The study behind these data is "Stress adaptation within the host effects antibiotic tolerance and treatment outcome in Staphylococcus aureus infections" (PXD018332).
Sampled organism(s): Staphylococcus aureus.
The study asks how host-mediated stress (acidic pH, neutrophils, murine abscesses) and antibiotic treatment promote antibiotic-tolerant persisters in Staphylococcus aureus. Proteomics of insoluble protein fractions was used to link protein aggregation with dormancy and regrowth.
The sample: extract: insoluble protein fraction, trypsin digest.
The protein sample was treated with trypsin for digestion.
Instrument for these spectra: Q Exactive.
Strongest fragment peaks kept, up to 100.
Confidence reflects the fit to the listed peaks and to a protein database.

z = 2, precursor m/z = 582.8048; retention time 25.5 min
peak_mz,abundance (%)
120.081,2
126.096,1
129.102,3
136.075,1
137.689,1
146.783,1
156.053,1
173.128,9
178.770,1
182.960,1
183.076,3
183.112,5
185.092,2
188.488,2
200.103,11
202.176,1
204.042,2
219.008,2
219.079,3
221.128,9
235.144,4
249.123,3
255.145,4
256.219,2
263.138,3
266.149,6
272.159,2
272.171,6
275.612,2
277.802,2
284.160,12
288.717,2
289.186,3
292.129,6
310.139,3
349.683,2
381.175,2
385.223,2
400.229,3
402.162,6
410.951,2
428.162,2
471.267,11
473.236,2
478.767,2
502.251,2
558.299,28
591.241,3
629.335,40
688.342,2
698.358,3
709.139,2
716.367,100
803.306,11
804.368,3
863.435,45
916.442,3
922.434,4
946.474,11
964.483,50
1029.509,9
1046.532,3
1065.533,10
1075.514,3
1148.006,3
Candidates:
1. VTTFSASAQPR 99%
Modified residues: none
Elemental formula: C50H81N15O17
Calculated mass: 1163.5935 Da
Error: +1.3 ppm
Intensity explained: 74%
Backbone bonds with an ion: 9 of 10
Observed mass: 1163.595 Da
Order not shown by the fragments: P10-R11
Interpreted peaks: 272.17 [y2]; 400.23 [y3]; 471.27 [y4]; 558.30 [y5]; 629.34 [y6]; 716.37 [y7]; 863.44 [y8]; 964.48 [y9]; 1065.53 [y10]; 255.15 [y2-NH3]; 698.36 [y7-H2O]; 349.68 [y7-H2O++]; 946.47 [y9-H2O]; 183.11 [b2-H2O]; 284.16 [b3-H2O]; 173.13 [a2]; 200.10 [int(AQ)]; 221.13 [int(TF-CO)]; 249.12 [int(TF)]; 120.08 [Imm-F]